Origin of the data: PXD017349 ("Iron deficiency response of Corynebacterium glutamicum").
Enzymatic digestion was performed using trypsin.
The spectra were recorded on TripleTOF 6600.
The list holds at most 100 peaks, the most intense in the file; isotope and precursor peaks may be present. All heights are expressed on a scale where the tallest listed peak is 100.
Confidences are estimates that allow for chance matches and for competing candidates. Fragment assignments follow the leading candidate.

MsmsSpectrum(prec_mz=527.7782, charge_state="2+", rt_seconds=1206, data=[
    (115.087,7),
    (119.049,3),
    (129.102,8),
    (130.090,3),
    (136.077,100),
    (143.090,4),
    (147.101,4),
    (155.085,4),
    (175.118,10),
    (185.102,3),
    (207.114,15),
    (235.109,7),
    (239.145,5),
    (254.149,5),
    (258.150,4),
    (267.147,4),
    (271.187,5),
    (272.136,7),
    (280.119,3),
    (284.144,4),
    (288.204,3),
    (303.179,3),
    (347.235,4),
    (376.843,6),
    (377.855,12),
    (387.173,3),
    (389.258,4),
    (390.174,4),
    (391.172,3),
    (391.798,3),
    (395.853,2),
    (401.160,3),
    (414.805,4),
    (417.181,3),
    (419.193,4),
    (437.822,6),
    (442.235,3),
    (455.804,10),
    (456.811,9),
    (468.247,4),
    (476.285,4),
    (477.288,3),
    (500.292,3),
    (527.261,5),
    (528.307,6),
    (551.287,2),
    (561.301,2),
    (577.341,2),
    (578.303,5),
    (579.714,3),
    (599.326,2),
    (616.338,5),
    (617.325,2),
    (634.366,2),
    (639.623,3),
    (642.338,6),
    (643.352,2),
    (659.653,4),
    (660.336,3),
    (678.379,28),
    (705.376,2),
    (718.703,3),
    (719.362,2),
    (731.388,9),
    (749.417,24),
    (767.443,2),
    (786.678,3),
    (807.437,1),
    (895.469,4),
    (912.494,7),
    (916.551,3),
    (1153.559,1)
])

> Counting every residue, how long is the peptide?
Peptide length = 10 residues.

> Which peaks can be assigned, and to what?
175.12 → y1 +R
288.20 → y2 +I
389.26 → y3 +T
476.29 → y4 +S
577.34 → y5 +T
678.38 → y6 +T
749.42 → y7 +A
912.49 → y8 +Y
895.47 → y8-NH3
115.09 → a2
207.11 → int. AY-CO
235.11 → int. AY
136.08 → immonium Y

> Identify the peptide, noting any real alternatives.
AAYATTSTIR, high, 99%

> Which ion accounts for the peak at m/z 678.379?
m/z 678.379 is labelled y6, which refers to the last 6 residues (TTSTIR), charge 1+.

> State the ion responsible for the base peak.
The identity of the m/z 136.077 peak is immonium Y: the immonium ion of tyrosine.

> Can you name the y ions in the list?
y1, y2, y3, y4, y5, y6, y7 and y8.

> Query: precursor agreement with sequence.
The theoretical m/z is 527.7800, which gives an error of -3.4 ppm.